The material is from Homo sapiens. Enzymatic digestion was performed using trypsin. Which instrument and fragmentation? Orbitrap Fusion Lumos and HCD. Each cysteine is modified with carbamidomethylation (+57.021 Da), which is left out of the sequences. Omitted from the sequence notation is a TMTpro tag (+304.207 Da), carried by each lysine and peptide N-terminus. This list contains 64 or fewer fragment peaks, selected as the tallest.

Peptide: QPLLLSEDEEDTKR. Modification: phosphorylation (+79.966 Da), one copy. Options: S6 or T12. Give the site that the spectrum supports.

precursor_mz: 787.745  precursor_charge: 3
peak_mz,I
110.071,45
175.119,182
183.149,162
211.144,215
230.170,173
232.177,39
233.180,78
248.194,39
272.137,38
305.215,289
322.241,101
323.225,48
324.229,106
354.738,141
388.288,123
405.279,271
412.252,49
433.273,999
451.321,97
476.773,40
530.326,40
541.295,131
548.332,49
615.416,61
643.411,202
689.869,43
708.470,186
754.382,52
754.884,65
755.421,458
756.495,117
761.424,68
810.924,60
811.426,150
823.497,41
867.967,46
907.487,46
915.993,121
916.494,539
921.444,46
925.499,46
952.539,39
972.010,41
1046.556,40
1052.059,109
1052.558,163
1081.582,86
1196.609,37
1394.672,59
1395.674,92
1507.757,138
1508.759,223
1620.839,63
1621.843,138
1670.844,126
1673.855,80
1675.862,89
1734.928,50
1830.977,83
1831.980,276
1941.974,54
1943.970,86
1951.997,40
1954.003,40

Modification site S6, peptide QPLLLS(ph)EDEEDTKR. Looking at y(3)^2+ at 354.738, y(6)^2+ at 541.295 and y(3) at 708.470, the match is with S6, not with T12.

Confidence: 0.99
Peak labels:
433.273 → b(1)
305.215 → tag ion
405.279 → a(1)
1508.759 → y(10)-H3PO4 M+1
211.144 → int. PL
643.411 → b(3)
708.470 → y(3)
175.119 → y(1)
183.149 → int. PL-CO
354.738 → y(3)^2+
1507.757 → y(10)-H3PO4
541.295 → y(6)^2+
915.993 → y(13)-H3PO4^2+
756.495 → b(4)
324.229 → int. PLL
1395.674 → y(9)-H3PO4 M+1
1081.582 → y(6)
1830.977 → y(13)-H3PO4
754.884 → y(10)-H3PO4^2+ M+1
1620.839 → y(11)-H3PO4
615.416 → a(3)
810.924 → y(11)-H3PO4^2+
1394.672 → y(9)-H3PO4
754.382 → y(10)-H3PO4^2+
412.252 → y(4)^2+
823.497 → y(4)
530.326 → b(2)
476.773 → y(5)^2+
952.539 → y(5)
1196.609 → y(7)